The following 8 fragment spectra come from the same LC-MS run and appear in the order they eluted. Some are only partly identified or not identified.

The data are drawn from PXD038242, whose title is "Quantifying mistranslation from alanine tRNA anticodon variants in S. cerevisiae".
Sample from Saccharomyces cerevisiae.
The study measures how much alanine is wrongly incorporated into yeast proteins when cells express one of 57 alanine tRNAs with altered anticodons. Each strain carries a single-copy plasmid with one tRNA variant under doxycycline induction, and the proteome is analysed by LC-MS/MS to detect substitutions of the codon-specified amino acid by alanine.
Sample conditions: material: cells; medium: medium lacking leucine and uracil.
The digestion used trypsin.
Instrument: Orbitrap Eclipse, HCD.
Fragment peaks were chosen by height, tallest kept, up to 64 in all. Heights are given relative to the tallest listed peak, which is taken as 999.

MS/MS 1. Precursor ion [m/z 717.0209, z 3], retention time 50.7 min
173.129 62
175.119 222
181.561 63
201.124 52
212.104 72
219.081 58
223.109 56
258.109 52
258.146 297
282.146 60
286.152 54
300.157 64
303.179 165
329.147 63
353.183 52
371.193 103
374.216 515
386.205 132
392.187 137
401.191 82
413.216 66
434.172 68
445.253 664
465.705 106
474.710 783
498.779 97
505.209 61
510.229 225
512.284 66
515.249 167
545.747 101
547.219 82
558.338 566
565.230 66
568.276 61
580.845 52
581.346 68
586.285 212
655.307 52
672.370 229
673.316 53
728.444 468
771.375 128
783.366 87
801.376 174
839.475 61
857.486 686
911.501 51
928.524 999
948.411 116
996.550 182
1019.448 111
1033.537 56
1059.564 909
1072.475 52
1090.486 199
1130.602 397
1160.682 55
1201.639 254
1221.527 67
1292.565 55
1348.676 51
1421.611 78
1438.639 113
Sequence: SK[Acetyl]QEASQM[Oxidation]AAMAEK[Acetyl]LAAQR
Confidence in the match: 75%
Precursor neutral mass: 2148.041 Da
Peak labels:
| m/z | ion |
|---|---|
| 175.119 | y1 |
| 219.081 | internal-M[Oxidation]A |
| 258.109 | internal-QE |
| 258.146 | b2 |
| 282.146 | internal-EK[Acetyl]-H2O |
| 286.152 | y2-NH3 |
| 300.157 | internal-EK[Acetyl] |
| 303.179 | y2 |
| 329.147 | internal-QEA |
| 353.183 | internal-AEK[Acetyl]-H2O |
| 371.193 | internal-AEK[Acetyl] |
| 374.216 | y3 |
| 386.205 | b3 |
| 392.187 | b7-H2O++ |
| 401.191 | b7++ |
| 434.172 | internal-ASQM[Oxidation] |
| 445.253 | y4 |
| 465.705 | b8-H2O++ |
| 474.710 | b8++ |
| 510.229 | b9++ |
| 515.249 | b4 |
| 545.747 | b10++ |
| 558.338 | y5 |
| 568.276 | b5-H2O |
| 586.285 | b5 |
| 655.307 | b6-H2O |
| 673.316 | b6 |
| 728.444 | y6 |
| 783.366 | b7-H2O |
| 801.376 | b7 |
| 839.475 | y7-H2O |
| 857.486 | y7 |
| 911.501 | y8-NH3 |
| 928.524 | y8 |
| 948.411 | b8 |
| 1019.448 | b9 |
| 1059.564 | y9 |
| 1072.475 | b10-H2O |
| 1090.486 | b10 |
| 1130.602 | y10 |
| 1201.639 | y11 |
| 1221.527 | b11 |
| 1292.565 | b12 |
| 1348.676 | y12 |
| 1421.611 | b13 |

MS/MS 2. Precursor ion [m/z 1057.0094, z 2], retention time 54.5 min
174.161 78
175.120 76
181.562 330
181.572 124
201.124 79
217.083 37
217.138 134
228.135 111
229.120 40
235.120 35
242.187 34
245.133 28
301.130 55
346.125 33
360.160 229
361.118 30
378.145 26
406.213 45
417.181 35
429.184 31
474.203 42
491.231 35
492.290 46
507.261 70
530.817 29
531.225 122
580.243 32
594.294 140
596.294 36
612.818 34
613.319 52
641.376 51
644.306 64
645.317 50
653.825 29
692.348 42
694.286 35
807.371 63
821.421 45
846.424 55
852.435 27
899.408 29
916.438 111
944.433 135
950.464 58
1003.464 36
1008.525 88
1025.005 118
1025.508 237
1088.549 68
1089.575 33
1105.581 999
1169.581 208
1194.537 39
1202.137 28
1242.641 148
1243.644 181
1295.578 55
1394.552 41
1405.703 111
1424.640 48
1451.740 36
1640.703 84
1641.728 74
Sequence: INMDK[Acetyl]YHPGYFGK[Acetyl]VGM[Oxidation]R
Confidence in the match: 40%
Precursor neutral mass: 2112.004 Da
Peak labels:
| m/z | ion |
|---|---|
| 175.120 | y1 |
| 228.135 | b2 |
| 474.203 | b4 |
| 641.376 | y6-CH4SO |
| 644.306 | b5 |
| 653.825 | y11++ |
| 807.371 | b6 |
| 852.435 | y7 |
| 916.438 | a7 |
| 944.433 | b7 |
| 1008.525 | y9-CH4SO |
| 1025.005 | precursor-CH4SO++ |
| 1025.508 | precursor-CH4SO++ 13C |
| 1105.581 | y10-CH4SO |
| 1169.581 | y10 |
| 1242.641 | y11-CH4SO |
| 1243.644 | y11-CH4SO 13C |
| 1405.703 | y12-CH4SO |

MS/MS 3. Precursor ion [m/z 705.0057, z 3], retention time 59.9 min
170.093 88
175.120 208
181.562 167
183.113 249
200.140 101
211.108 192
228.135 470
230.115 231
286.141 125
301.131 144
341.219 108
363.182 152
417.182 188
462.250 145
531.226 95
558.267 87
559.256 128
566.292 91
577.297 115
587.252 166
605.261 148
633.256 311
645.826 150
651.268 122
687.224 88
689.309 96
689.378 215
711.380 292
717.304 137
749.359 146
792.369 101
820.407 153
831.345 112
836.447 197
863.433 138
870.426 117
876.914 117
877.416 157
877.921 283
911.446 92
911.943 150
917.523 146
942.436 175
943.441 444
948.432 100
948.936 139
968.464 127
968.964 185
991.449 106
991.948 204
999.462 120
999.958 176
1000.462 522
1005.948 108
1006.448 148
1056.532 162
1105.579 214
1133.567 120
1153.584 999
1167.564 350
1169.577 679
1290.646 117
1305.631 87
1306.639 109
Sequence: INMDK[Acetyl]YH[Oxidation]PGYFGK[Acetyl]VGMR
Confidence in the match: 50%
Competing matches: INM[Oxidation]DK[Acetyl]YHPGYFGK[Acetyl]VGMR (prob. 30%); INMDK[Acetyl]YHP[Oxidation]GYFGK[Acetyl]VGMR (prob. 5%)
The peaks do not settle the modification site.
Precursor neutral mass: 2111.995 Da
Peak labels, taking the likeliest candidate:
| m/z | ion |
|---|---|
| 175.120 | y1 |
| 200.140 | a2 |
| 211.108 | b2-NH3 |
| 228.135 | b2 |
| 363.182 | y3 |
| 417.182 | internal-MDK[Acetyl] |
| 462.250 | y4 |
| 531.226 | internal-NMDK[Acetyl] |
| 577.297 | y10++ |
| 689.378 | y6 |
| 820.407 | y13++ |
| 836.447 | y7 |
| 877.921 | y14++ |
| 943.441 | y15++ |
| 991.449 | y16-H2O++ |
| 991.948 | y16-NH3++ |
| 1000.462 | y16++ |
| 1056.532 | y9 |
| 1153.584 | y10 |
| 1306.639 | y11 |

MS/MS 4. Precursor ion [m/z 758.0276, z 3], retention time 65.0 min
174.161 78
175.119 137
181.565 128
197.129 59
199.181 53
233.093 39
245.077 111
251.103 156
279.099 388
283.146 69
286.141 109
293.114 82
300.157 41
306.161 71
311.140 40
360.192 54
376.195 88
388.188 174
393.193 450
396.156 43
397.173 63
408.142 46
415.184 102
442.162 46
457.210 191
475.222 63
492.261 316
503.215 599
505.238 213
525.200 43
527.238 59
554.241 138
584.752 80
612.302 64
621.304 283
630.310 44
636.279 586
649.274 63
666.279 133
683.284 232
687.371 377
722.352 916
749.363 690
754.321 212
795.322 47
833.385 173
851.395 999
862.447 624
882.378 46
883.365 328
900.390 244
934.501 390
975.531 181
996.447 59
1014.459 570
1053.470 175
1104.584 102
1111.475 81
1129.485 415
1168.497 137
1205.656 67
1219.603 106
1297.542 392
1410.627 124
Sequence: HDMK[Acetyl]EAEK[Acetyl]DEILLMENSR
Confidence in the match: 90%
Precursor error: +4.3 ppm | Intensity explained: 39% | Precursor neutral mass: 2271.061 Da
Peak labels:
| m/z | ion |
|---|---|
| 175.119 | y1 |
| 245.077 | internal-DE |
| 286.141 | internal-K[Acetyl]D |
| 300.157 | internal-K[Acetyl]E |
| 376.195 | y3 |
| 397.173 | internal-EK[Acetyl]D-H2O |
| 415.184 | internal-EK[Acetyl]D |
| 505.238 | y4 |
| 527.238 | b8++ |
| 554.241 | b4 |
| 584.752 | b9++ |
| 636.279 | y5 |
| 649.274 | b10++ |
| 683.284 | b5 |
| 749.363 | y6 |
| 754.321 | b6 |
| 862.447 | y7 |
| 883.365 | b7 |
| 975.531 | y8 |
| 1053.470 | b8 |
| 1104.584 | y9 |
| 1168.497 | b9 |
| 1219.603 | y10 |
| 1297.542 | b10 |
| 1410.627 | b11 |

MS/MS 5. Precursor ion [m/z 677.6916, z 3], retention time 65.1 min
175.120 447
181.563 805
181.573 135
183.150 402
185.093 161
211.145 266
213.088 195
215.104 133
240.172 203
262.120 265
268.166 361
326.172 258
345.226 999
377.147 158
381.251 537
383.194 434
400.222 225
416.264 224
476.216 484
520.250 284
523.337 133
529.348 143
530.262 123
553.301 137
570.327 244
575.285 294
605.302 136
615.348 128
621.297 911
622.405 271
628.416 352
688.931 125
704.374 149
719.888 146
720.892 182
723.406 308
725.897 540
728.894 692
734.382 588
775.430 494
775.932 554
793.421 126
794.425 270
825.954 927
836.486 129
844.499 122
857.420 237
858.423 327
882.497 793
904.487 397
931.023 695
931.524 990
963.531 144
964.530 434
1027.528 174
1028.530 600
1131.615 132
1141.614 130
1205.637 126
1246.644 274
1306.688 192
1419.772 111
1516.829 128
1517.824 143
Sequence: VDFNVPLDGKK[Succinyl]ITSNQR
Confidence in the match: 25%
Competing matches: VDFNVPLDGK[Succinyl]KITSNQR (prob. 15%)
The peaks do not settle the modification site.
Precursor neutral mass: 2030.053 Da
Peak labels, taking the likeliest candidate:
| m/z | ion |
|---|---|
| 175.120 | y1 |
| 215.104 | b2 |
| 476.216 | b4 |
| 575.285 | b5 |
| 605.302 | y5 |
| 719.888 | y12-H2O++ |
| 728.894 | y12++ |
| 1131.615 | y9 |
| 1246.644 | y10 |

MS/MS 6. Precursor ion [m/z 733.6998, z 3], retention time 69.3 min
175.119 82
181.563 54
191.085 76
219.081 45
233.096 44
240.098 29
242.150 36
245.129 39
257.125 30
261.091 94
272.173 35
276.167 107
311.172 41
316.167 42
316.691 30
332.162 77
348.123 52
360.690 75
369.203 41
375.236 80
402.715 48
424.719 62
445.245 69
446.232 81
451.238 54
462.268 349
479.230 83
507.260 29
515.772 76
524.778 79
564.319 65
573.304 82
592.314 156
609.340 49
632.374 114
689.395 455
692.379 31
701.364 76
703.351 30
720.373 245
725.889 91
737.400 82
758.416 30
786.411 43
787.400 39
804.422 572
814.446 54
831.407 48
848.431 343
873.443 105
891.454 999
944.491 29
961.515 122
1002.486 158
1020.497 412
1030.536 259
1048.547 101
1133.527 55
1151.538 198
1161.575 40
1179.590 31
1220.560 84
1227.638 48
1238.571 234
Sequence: FPAYLQQLSMESNGK[Carbamyl]SVTR
Confidence in the match: 90%
Precursor error: -0.7 ppm | Intensity explained: 49% | Precursor neutral mass: 2198.078 Da
Peak labels:
| m/z | ion |
|---|---|
| 175.119 | y1 |
| 191.085 | internal-SM-CO |
| 219.081 | internal-SM |
| 233.096 | internal-ME-CO |
| 242.150 | internal-LQ |
| 245.129 | b2 |
| 257.125 | internal-QQ |
| 261.091 | internal-ME |
| 276.167 | y2 |
| 316.167 | b3 |
| 332.162 | internal-PAY |
| 348.123 | internal-SME |
| 375.236 | y3 |
| 445.245 | y4-NH3 |
| 446.232 | y8++ |
| 451.238 | a4 |
| 462.268 | y4 |
| 479.230 | b4 |
| 564.319 | a5 |
| 573.304 | internal-PAYLQ |
| 592.314 | b5 |
| 692.379 | a6 |
| 701.364 | internal-PAYLQQ |
| 703.351 | b6-NH3 |
| 720.373 | b6 |
| 787.400 | y7-NH3 |
| 831.407 | b7-NH3 |
| 848.431 | b7 |
| 944.491 | b8-NH3 |
| 961.515 | b8 |
| 1030.536 | b9-H2O |
| 1048.547 | b9 |
| 1151.538 | y10 |
| 1161.575 | b10-H2O |
| 1179.590 | b10 |
| 1220.560 | y11-H2O |
| 1238.571 | y11 |

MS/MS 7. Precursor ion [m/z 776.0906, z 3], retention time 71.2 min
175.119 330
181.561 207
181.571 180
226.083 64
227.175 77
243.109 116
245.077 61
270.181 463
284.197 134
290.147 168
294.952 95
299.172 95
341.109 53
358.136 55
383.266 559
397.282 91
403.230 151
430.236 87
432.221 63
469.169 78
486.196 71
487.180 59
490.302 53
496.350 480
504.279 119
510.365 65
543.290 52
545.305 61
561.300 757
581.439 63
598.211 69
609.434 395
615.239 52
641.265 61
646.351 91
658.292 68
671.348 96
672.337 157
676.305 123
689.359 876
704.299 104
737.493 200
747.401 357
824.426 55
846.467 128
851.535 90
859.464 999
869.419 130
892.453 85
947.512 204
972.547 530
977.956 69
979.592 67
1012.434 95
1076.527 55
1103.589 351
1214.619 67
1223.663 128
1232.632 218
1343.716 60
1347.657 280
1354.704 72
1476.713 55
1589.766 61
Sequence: VK[Acetyl]LLIQNQDEMLK[Acetyl]QGTLDR
Confidence in the match: 85%
Precursor error: +5.9 ppm | Intensity explained: 77% | Precursor neutral mass: 2325.250 Da
Peak labels:
| m/z | ion |
|---|---|
| 175.119 | y1 |
| 227.175 | internal-LL |
| 243.109 | internal-QN |
| 245.077 | internal-DE |
| 270.181 | b2 |
| 284.197 | internal-K[Acetyl]L |
| 290.147 | y2 |
| 299.172 | internal-K[Acetyl]Q |
| 358.136 | internal-NQD |
| 383.266 | b3 |
| 397.282 | internal-K[Acetyl]LL |
| 403.230 | y3 |
| 430.236 | y7++ |
| 486.196 | internal-QNQD |
| 487.180 | internal-NQDE |
| 490.302 | b8++ |
| 496.350 | b4 |
| 504.279 | y4 |
| 510.365 | internal-K[Acetyl]LLI |
| 543.290 | y5-H2O |
| 561.300 | y5 |
| 581.439 | a5 |
| 609.434 | b5 |
| 671.348 | y6-H2O |
| 672.337 | y6-NH3 |
| 689.359 | y6 |
| 737.493 | b6 |
| 851.535 | b7 |
| 859.464 | y7 |
| 972.547 | y8 |
| 979.592 | b8 |
| 1103.589 | y9 |
| 1214.619 | y10-H2O |
| 1223.663 | b10 |
| 1232.632 | y10 |
| 1347.657 | y11 |
| 1354.704 | b11 |
| 1589.766 | y13 |

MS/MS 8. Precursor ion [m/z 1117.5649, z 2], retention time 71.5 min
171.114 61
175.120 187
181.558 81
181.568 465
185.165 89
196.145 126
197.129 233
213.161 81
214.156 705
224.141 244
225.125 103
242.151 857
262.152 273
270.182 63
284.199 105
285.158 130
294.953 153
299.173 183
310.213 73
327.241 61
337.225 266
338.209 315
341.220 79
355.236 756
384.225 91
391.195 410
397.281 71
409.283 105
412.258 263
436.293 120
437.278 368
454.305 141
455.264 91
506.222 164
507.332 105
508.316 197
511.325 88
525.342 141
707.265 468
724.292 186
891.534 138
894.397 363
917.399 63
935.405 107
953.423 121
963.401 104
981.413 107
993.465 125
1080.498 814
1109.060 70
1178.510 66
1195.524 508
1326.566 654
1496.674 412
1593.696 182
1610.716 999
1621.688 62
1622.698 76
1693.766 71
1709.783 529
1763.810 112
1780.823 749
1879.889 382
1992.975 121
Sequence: QLIVAVNKM[Oxidation]DSVK[Succinyl]WDESR
Confidence in the match: 75%
Competing matches: QLIVAVNK[Succinyl]M[Oxidation]DSVKWDESR (prob. 15%)
The peaks do not settle the modification site.
Precursor neutral mass: 2233.115 Da
Peak labels, taking the likeliest candidate:
| m/z | ion |
|---|---|
| 171.114 | internal-VA |
| 175.120 | y1 |
| 185.165 | internal-IV-CO |
| 213.161 | internal-IV |
| 214.156 | a2 |
| 224.141 | b2-H2O |
| 225.125 | b2-NH3 |
| 242.151 | b2 |
| 262.152 | y2 |
| 270.182 | internal-VAV |
| 284.199 | internal-IVA |
| 285.158 | internal-AVN |
| 327.241 | a3 |
| 337.225 | b3-H2O |
| 338.209 | b3-NH3 |
| 355.236 | b3 |
| 384.225 | internal-VAVN |
| 391.195 | y3 |
| 397.281 | internal-LIVA |
| 436.293 | b4-H2O |
| 437.278 | b4-NH3 |
| 454.305 | b4 |
| 506.222 | y4 |
| 507.332 | b5-H2O |
| 508.316 | b5-NH3 |
| 525.342 | b5 |
| 1109.060 | precursor-NH3++ |
| 1496.674 | y11 |
| 1593.696 | y12-NH3 |
| 1610.716 | y12 |
| 1709.783 | y13 |
| 1763.810 | y14-NH3 |
| 1780.823 | y14 |
| 1879.889 | y15 |
| 1992.975 | y16 |